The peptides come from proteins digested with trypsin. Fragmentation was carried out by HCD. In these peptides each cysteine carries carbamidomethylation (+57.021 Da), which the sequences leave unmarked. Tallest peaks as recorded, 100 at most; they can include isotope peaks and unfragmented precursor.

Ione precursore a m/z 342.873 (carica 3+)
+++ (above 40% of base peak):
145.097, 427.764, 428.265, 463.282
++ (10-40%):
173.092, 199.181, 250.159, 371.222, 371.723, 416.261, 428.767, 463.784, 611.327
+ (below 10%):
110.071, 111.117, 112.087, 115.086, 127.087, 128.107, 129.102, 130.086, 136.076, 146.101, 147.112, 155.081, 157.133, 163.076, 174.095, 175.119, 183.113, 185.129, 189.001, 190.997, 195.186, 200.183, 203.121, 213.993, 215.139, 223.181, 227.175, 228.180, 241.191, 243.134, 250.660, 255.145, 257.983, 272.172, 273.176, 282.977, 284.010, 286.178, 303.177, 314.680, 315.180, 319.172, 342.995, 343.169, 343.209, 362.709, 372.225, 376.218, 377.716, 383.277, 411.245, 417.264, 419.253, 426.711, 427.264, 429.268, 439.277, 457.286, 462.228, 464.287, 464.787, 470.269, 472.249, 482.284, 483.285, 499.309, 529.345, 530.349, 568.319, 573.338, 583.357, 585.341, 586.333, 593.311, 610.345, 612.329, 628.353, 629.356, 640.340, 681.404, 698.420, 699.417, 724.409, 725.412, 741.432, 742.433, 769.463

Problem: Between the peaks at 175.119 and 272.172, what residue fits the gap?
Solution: Gap of 97.053 observed, consistent with residue mass 97.053 for proline (P).

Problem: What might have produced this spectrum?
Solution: TALLQ[Deamidated]ARPR (99%)

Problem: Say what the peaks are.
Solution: 427.76 (y7^2), 463.28 (y8^2), 428.27 (y7^2 isotope), 145.10 (a2), 371.22 (y6^2), 250.16 (y4^2), 463.78 (y8^2 isotope), 173.09 (b2), 428.77 (y7^2 2nd isotope), 371.72 (y6^2 isotope), 611.33 (y5-NH3), 199.18 (internal-LL-CO), 628.35 (y5), 464.29 (y8^2 2nd isotope), 175.12 (y1), 482.28 (y4-NH3), 724.41 (y6-NH3), 314.68 (y5^2), 250.66 (y4^2 isotope), 272.17 (y2), 157.13 (internal-AL-CO), 227.18 (internal-LL), 612.33 (y5-NH3 isotope), 741.43 (y6), 185.13 (internal-AL), 372.23 (y6^2 2nd isotope), 146.10 (a2 isotope), 629.36 (y5 isotope), 725.41 (y6-NH3 isotope), 499.31 (y4), 315.18 (y5^2 isotope), 742.43 (y6 isotope), 483.29 (y4-NH3 isotope), 112.09 (R-NH3 immonium), 362.71 (y6-NH3^2), 243.13 (internal-LQ[Deamidated]), 215.14 (internal-LQ[Deamidated]-CO), 174.10 (b2 isotope), 200.18 (internal-LL-CO isotope), 155.08 (b2-H2O), 255.15 (y2-NH3), 411.25 (y3-NH3), 429.27 (y7^2 3rd isotope), 419.25 (y7-NH3^2), 464.79 (y8^2 3rd isotope), 286.18 (b3), 228.18 (internal-LL isotope), 273.18 (y2 isotope), 470.27 (internal-LQ[Deamidated]AR)